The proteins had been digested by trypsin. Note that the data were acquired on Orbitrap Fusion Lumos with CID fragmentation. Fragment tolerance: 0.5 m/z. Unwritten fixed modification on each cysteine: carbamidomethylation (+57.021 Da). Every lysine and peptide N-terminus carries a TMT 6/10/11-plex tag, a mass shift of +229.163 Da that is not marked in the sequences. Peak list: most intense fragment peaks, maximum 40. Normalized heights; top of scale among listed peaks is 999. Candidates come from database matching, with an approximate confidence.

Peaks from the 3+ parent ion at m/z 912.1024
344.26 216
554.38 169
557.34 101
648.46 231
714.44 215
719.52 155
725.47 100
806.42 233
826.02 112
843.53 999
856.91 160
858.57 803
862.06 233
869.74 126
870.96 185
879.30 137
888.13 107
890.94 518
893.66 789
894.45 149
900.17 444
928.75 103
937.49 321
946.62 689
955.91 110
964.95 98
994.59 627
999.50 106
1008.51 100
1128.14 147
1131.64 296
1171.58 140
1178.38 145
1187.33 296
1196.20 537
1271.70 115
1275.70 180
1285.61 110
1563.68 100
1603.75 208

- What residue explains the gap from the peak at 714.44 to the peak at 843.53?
  The peaks are 129.09 apart, matching glutamate (E) with residue mass 129.04.

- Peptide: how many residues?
  Residue count: 26.

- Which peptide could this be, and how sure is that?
  * NPLCEPGSSGGSSGSHTSSASVTSVR (prob. 99%)

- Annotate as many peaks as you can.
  [(648.46, "y6"), (719.52, "y7"), (806.42, "y8"), (893.66, "y9"), (994.59, "y10"), (1131.64, "y11"), (1275.70, "y13"), (725.47, "y15^2+"), (1563.68, "y17"), (826.02, "y18^2+"), (869.74, "y19^2+"), (946.62, "y21^2+"), (1196.20, "y25^2+"), (344.26, "b1"), (554.38, "b3"), (714.44, "b4"), (843.53, "b5"), (1171.58, "b9"), (1285.61, "b11"), (1603.75, "b15"), (870.96, "b16^2+"), (964.95, "b18^2+"), (1008.51, "b19^2+"), (937.49, "y21-H2O^2+"), (862.06, "b16-H2O^2+"), (955.91, "b18-H2O^2+"), (999.50, "b19-H2O^2+"), (1128.14, "b22-H2O^2+"), (1271.70, "b25-H2O^2+"), (1187.33, "y25-H2O^2+ or b23^2+")]

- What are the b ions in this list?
  b1, b3, b4, b5, b9, b11, b15, b16, b18 and b19.

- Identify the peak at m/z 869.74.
  The peak at m/z 869.74 is y19^2+: the last 19 residues (SSGGSSGSHTSSASVTSVR), charge 2+.

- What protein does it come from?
  Transmembrane protein 39B (TMEM39B, Q9GZU3), residues 15 to 40.